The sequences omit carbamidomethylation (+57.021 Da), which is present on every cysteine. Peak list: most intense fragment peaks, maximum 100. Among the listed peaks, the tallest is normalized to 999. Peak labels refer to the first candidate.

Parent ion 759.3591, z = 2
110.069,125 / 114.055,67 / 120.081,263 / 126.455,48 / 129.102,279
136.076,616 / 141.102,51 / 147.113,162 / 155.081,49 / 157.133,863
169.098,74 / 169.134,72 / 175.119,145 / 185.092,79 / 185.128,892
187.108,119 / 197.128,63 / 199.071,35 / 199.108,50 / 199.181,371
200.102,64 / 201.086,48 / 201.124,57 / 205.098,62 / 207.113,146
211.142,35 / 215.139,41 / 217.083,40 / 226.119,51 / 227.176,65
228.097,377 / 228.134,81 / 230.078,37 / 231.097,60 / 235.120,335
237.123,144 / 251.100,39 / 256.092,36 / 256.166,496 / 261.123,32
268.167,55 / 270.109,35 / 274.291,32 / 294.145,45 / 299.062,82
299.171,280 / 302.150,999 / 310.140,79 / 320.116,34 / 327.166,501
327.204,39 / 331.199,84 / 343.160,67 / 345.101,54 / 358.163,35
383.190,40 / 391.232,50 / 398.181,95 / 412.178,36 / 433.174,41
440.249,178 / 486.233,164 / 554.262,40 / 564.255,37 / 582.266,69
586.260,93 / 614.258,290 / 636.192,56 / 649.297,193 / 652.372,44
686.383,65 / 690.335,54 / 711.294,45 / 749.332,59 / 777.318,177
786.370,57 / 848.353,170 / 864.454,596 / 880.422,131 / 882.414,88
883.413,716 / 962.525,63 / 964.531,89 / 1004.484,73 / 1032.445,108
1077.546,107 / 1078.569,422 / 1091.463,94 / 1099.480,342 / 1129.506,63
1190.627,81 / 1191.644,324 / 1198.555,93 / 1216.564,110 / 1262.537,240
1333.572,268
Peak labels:
| m/z | ion |
|---|---|
| 205.098 | y1 |
| 302.150 | y2 |
| 486.233 | y4 |
| 649.297 | y5 |
| 883.413 | y7 |
| 1099.480 | y9 |
| 1262.537 | y10 |
| 1333.572 | y11 |
| 185.128 | b2 |
| 256.166 | b3 |
| 1216.564 | b11 |
| 1198.555 | b11-18 |
| 157.133 | a2 |
| 185.092 | int PS |
| 199.071 | int SE-18 |
| 217.083 | int SE |
| 235.120 | int PH |
| 251.100 | int YS |
| 261.123 | int YP |
| 398.181 | int PHY |
| 582.266 | int PHYPS |
| 110.069 | imm(H) |
| 136.076 | imm(Y) |
Call: ALAYSEPHYPSPW
Match confidence: 99%
Mods: none | Formula: C73H96N16O20 | Calculated mass: 1516.6987 Da | Matched intensity: 46% | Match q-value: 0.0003 | From protein: Beta-glucosidase cel3A (SMACR_04515, A0A8S8ZR20) | Residues: 34-46 | Organism: Sordaria macrospora | Specificity: one end was not made by the enzyme | Residues whose order the peaks leave open: A1-L2, S5-E6, P7-H8, P10-S11

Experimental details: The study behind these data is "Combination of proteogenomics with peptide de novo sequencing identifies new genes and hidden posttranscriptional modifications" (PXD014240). The sample originates from Sordaria macrospora. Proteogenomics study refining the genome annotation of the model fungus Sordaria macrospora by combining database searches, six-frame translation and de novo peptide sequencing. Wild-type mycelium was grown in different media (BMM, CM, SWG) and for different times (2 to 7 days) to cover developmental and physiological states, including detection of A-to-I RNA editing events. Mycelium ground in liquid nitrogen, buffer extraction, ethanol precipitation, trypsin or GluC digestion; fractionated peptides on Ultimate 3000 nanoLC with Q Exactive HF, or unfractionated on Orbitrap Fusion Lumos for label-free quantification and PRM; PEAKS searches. Protein digestion was performed with trypsin.